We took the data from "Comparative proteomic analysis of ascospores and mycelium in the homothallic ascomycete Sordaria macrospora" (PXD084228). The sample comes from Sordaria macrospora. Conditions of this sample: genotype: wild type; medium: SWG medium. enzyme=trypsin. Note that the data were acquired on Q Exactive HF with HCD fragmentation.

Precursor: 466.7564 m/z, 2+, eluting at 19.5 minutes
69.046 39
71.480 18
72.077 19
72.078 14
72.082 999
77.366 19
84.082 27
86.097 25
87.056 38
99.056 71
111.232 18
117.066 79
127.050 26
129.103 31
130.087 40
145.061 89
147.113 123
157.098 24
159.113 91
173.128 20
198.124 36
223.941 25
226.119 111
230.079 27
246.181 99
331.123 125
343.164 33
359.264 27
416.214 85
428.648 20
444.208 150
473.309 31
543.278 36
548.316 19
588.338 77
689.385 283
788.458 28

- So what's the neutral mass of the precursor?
  M = (m/z − 1.00728) × 2 = 931.498 Da.

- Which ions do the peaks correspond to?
  147.113,y1
246.181,y2
359.264,y3
473.309,y4
588.338,y5
689.385,y6
788.458,y7
145.061,b2
129.103,y1-H2O
130.087,y1-NH3
127.050,b2-H2O
226.119,b3-H2O
117.066,a2
230.079,DN internal
331.123,TDN internal
343.164,DNL internal
444.208,TDNL internal
72.082,immonium V
84.082,immonium K-NH3
86.097,immonium L/I
87.056,immonium N

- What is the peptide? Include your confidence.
  GSVTDNLVK 99%

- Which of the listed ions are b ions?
  b2.